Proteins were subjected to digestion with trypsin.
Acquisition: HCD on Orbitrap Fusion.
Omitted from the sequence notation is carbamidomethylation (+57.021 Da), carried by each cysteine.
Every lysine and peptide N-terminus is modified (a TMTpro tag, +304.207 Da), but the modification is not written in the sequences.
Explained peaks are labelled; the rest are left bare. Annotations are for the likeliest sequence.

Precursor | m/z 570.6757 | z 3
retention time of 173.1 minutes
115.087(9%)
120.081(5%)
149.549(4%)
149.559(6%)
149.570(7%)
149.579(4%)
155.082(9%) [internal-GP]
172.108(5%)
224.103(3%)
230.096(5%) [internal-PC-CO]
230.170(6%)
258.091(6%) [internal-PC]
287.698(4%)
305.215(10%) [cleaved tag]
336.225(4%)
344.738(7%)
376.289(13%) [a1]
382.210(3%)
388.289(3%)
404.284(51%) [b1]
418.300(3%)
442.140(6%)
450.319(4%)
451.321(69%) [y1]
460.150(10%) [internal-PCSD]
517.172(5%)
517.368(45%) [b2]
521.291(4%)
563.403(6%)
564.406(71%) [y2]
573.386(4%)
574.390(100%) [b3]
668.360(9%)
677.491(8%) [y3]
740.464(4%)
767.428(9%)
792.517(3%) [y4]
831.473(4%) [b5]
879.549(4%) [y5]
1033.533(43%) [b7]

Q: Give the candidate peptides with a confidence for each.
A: VLGPCSDILK (prob. 99%)

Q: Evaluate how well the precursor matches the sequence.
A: The computed m/z is 570.6754; the error is therefore +0.6 ppm.

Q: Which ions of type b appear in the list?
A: b1, b2, b3, b5 and b7.

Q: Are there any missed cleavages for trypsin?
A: Missed sites: 0.